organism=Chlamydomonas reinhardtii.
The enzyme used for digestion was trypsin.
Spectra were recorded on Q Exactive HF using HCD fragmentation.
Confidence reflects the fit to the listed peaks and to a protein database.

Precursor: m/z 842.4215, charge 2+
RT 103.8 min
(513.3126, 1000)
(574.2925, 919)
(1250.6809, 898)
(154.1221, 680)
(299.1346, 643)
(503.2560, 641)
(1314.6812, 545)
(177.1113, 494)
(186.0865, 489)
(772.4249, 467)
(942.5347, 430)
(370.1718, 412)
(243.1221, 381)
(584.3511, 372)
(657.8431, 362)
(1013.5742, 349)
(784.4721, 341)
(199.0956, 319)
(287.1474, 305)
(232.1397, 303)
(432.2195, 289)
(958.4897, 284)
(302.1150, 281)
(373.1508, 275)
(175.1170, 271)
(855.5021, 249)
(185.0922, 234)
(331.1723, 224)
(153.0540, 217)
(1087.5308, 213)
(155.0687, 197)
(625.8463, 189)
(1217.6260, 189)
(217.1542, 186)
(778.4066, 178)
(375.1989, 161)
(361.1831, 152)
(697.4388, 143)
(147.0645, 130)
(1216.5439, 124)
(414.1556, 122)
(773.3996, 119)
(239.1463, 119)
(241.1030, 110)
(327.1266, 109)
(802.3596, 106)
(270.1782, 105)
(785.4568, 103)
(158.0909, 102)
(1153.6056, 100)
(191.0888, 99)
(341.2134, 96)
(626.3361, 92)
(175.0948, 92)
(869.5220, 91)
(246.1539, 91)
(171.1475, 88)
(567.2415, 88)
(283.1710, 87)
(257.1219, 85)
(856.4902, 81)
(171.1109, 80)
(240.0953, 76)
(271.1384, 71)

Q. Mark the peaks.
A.
y(1)	175.1170
y(2)	246.1539
y(5)	513.3126
y(6)	584.3511
y(7)	697.4388
y(8)	784.4721
y(9)	855.5021
y(10)	942.5347
y(11)	1013.5742
y(13)	1217.6260
y(14)	1314.6812
y(14)++	657.8431
b(2)	185.0922
b(3)	299.1346
b(4)	370.1718
y(1)-NH3	158.0909
y(14)-CH4SO	1250.6809
y(14)-CH4SO++	625.8463
a(3)	271.1384
internal ANA	257.1219
internal PGM(+15.99)	302.1150
internal APGM(+15.99)	373.1508

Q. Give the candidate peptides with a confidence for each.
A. (+42.01)-AANAPGM(+15.99)ASASLAPGLAR
Certainty: confident
Could also be: n/a

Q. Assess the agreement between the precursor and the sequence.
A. Referenced to the computed m/z of 842.4278, the error is -7.5 ppm.